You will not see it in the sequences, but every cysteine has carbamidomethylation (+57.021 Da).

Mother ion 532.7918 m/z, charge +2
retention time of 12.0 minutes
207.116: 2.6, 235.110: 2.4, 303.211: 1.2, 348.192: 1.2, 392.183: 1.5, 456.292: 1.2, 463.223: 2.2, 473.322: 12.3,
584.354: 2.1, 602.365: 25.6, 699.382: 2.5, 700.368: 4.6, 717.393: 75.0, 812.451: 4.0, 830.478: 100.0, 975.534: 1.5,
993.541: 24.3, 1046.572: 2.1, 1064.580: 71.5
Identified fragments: a2+ (207.116), b2+ (235.110), b3+ (348.192), int YLD (392.183), y4-NH3+ (456.292), b4+ (463.223), y4+ (473.322), y5-H2O+ (584.354), y5+ (602.365), y6-H2O+ (699.382), y6-NH3+ (700.368), y6+ (717.393), y7+ (830.478), y8-H2O+ (975.534), y8+ (993.541), precursor+ (1064.580)
Candidate: AYLDEGLKR
Est. probability: 0.99
PTMs: none | Calculated mass: 1063.5662 Da | Residues whose order the peaks leave open: G6-R9

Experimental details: Sample source (organism): Phytophthora nicotianae. Sample details: material: zoospore flagella membrane fraction; time: zoospore stage; medium: V8 liquid medium, then 2% water agar for 7 days, zoospores released in water; extract: membrane-enriched (Mem-PER), SDS-PAGE gel band in-gel tryptic digest. Enzyme: trypsin. Analysis was carried out on timsTOF Pro.